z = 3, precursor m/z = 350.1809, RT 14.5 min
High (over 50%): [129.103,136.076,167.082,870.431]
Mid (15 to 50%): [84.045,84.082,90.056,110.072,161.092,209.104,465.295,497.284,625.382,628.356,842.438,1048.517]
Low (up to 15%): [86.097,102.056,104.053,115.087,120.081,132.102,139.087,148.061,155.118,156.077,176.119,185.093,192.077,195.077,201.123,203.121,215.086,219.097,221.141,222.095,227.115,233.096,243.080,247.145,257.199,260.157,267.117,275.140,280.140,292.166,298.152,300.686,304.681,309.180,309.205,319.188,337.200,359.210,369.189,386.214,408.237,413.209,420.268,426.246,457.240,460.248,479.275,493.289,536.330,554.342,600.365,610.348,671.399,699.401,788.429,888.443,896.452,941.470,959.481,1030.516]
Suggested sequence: EMYKKAHAA
How sure: 99%
Lower-ranked matches: none found
PTMs: none
Matched intensity: 59%
Bond coverage: 7 of 8
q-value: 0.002
Identified fragments: 84.045 [imm. E-H2O]; 84.082 [imm. K-NH3]; 90.056 [y1]; 102.056 [a1]; 104.053 [imm. M]; 110.072 [imm. H]; 136.076 [imm. Y]; 161.092 [y2]; 209.104 [internal-AH]; 233.096 [a2]; 243.080 [b2-H2O]; 257.199 [internal-KK]; 280.140 [y3-H2O]; 292.166 [internal-YK]; 298.152 [y3]; 304.681 [y6-NH3²⁺]; 337.200 [internal-KAH]; 369.189 [y4]; 386.214 [y7-NH3²⁺]; 408.237 [internal-KAHA]; 460.248 [y8²⁺]; 465.295 [internal-KKAH]; 497.284 [y5]; 625.382 [y6]; 870.431 [b7-H2O]; 888.443 [b7]; 941.470 [b8-H2O]; 959.481 [b8]

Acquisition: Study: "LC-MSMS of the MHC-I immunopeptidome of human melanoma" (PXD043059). Sample organism: Homo sapiens. Sample conditions: extract: MHC class I immunoprecipitated peptides. The spectra come from peptides that were not subjected to protease digestion. Tandem mass spectra were obtained on orbitrap.